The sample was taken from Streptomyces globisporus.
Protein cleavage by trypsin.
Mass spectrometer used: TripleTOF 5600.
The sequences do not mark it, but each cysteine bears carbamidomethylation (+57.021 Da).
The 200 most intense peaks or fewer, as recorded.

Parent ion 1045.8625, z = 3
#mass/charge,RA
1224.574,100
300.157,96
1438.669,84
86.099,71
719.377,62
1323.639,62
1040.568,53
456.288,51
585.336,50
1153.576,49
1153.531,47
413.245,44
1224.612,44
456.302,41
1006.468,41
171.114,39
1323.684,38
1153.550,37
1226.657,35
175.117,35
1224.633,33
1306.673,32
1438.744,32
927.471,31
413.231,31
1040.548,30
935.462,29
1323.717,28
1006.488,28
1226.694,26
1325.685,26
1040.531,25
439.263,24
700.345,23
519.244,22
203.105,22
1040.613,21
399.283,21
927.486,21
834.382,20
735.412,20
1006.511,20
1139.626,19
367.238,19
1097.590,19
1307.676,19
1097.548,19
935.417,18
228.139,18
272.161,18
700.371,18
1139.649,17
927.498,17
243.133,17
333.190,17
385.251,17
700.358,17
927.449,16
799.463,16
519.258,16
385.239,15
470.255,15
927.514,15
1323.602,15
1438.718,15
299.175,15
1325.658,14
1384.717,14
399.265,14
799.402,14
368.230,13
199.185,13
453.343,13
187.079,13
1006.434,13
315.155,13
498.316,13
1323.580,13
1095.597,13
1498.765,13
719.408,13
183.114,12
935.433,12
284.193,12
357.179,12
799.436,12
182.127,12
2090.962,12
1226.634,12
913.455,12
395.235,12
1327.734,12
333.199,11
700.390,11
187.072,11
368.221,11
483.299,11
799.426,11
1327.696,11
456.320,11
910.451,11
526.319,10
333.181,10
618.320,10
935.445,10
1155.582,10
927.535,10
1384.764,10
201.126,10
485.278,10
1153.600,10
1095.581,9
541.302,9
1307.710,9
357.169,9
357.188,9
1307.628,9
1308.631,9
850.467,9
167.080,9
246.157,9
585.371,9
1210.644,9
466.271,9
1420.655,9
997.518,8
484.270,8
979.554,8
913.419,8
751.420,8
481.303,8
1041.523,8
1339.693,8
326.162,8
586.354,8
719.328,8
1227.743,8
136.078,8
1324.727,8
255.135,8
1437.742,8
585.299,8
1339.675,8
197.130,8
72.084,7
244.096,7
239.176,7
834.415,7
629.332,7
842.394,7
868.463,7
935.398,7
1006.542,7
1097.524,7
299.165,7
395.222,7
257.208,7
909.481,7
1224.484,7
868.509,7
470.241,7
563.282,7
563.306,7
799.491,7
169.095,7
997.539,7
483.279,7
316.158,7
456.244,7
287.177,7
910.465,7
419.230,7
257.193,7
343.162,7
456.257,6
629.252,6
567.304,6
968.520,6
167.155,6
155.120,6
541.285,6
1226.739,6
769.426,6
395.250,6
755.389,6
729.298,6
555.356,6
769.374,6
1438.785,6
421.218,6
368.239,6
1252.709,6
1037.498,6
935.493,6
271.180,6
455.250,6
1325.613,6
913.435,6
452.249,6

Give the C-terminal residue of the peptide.
Arginine, i.e. R.

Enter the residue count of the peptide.
29 residues long.

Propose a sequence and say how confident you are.
1. QVALALRDEVNDLEANGTSVIQVDEPALR (0.90)

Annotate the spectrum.
86.099 -> imm L/I, 175.117 -> y1, 271.180 -> a3, 284.193 -> VAL internal, 299.175 -> b3, 343.162 -> EVN internal, 368.230 -> b7-NH3++, 395.235 -> b4-NH3, 439.263 -> y4-NH3, 456.244 -> IQVD internal, 456.257 -> ALRD internal, 456.288 -> y4, 466.271 -> b5-NH3, 483.299 -> b5, 585.336 -> y5, 700.358 -> y6, 719.377 -> b13++, 799.426 -> y7, 850.467 -> b8-NH3, 909.481 -> y8-H2O, 910.451 -> y8-NH3, 927.486 -> y8, 1040.568 -> y9, 1095.597 -> b10, 1139.649 -> y10, 1226.657 -> y11, 1306.673 -> b12-H2O, 1307.628 -> b12-NH3, 1307.676 -> b12-H2O isotope, 1308.631 -> b12-NH3 isotope, 1327.734 -> y12, 1384.717 -> y13, 1437.742 -> b13, 1498.765 -> y14
Looks chimeric with: LGELLGADVAFATDTVGESAR, charge 2, m/z 1046.53; its peaks: 246.157 -> y2, 526.319 -> b5, 618.320 -> y6, 935.433 -> y9, 1006.468 -> y10, 1224.574 -> y12, 1323.639 -> y13, 1438.669 -> y14